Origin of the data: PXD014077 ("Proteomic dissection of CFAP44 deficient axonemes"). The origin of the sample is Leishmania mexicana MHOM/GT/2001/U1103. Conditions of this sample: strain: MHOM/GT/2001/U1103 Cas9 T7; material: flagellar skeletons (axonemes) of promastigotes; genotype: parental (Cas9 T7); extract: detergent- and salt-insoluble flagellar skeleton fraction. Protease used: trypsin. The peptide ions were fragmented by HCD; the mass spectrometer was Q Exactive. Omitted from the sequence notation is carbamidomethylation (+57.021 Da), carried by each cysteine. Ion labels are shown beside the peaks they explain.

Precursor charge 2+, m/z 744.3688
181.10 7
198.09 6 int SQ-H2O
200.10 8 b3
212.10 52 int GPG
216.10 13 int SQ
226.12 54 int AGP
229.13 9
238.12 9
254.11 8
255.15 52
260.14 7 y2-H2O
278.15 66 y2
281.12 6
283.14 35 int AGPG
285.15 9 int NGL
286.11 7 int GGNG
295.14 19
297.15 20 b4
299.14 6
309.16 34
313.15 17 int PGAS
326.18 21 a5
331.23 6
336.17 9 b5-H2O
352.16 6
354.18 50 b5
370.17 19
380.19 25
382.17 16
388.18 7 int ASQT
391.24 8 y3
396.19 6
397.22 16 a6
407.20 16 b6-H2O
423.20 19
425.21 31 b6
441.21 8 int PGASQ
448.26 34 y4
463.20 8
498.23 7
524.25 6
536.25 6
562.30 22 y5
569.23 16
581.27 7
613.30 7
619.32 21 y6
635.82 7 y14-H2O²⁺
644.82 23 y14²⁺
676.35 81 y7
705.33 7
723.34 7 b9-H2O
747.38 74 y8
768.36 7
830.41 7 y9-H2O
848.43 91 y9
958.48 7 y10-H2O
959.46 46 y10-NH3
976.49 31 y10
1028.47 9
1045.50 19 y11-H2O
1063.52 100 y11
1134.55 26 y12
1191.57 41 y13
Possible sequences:
  AAGPGASQTAGGNGLMK 99%
Modifications: none
Matched intensity: 77%
Bond coverage: 13 of 16
Protein's organism: Leishmania mexicana
Order not fixed by the main ion series: A1-G3, M16-K17